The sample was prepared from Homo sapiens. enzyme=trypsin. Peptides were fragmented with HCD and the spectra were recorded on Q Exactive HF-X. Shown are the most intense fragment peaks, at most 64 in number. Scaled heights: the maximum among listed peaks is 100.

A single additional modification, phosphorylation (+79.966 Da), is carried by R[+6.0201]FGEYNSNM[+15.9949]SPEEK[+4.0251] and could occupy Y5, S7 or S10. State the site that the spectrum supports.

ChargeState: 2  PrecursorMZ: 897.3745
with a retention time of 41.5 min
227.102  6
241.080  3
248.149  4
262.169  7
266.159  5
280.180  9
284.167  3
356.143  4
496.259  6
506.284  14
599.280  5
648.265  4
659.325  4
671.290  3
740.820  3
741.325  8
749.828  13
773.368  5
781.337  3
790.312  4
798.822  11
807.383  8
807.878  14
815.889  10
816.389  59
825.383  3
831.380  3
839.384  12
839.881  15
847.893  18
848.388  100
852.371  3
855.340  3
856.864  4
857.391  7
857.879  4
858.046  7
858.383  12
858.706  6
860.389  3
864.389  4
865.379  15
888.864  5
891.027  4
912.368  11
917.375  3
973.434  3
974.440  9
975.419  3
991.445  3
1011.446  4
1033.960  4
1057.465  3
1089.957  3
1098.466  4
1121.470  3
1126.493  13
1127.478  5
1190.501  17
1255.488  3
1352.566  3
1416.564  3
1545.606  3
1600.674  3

b7 at 860.389, b8 at 974.440 and b9 at 1121.470 can be matched with the modification on S10, but not with it on S7. S10 accounts for b5 at 659.325, b6 at 773.368 and b8 at 974.440, which Y5 cannot do. The answer is S10, corresponding to R[+6.0201]FGEYNSNM[+15.9949]S[+79.9663]PEEK[+4.0251].

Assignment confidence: 99%
Assignments:
ion	m/z
y2	280.180
y4	506.284
b4	496.259
b5	659.325
b6	773.368
b7	860.389
b8	974.440
b9	1121.470
y2-H2O	262.169
b10-H3PO4	1190.501
precursor-H3PO4++	848.388
precursor-CH4SO++	865.379
precursor-NH3++	888.864
PEE internal	356.143